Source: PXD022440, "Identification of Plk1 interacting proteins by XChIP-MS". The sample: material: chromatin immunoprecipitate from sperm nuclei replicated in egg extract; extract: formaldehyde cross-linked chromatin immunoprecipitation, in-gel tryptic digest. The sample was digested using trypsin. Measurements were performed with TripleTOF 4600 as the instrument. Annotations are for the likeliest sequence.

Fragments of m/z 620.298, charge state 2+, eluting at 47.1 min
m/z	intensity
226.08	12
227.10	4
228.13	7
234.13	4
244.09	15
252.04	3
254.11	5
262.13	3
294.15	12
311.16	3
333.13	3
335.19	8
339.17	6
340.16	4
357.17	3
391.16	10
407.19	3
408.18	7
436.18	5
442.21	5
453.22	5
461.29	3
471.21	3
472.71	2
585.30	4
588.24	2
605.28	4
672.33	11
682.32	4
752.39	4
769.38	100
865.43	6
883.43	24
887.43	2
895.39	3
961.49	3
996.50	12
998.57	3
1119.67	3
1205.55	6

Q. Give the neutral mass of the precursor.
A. 1238.581 Da, from (m/z − 1.00728) × 2.

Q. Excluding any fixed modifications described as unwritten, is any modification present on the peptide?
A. No, there is none to report.

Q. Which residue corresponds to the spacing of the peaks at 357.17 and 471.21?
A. Here the gap is 114.04, a match for asparagine (N) with its residue mass of 114.04.

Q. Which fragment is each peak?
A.
b(2)-H2O+ 226.08
y(3)+ 335.19
b(3)-H2O+ 339.17
b(3)+ 357.17
y(8)++ 442.21
b(4)+ 471.21
y(5)+ 585.30
y(6)+ 672.33
y(7)+ 769.38
y(9)+ 996.50

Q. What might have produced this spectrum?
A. ENLNPSSYTSK, 99%